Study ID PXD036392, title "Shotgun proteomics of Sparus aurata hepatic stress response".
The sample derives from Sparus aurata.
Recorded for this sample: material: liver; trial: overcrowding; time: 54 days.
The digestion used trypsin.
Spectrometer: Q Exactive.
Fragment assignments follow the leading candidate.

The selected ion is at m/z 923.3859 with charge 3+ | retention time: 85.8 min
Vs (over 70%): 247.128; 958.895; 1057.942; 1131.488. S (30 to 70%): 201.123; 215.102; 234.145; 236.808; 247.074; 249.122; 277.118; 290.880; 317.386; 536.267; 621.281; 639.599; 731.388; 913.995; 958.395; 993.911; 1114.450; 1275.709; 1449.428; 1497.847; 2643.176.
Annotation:
ion	m/z
y(2) +DI	247.128
b(10)	1131.488
b(17)++	958.395
b(18)++ +A	993.911
b(19)++ +Q	1057.942
b(10)-NH3	1114.450
b(17)++ 13C	958.895
Best match: TANNNNDHLHPEENAEDAQFEMDI
Certainty: 0.60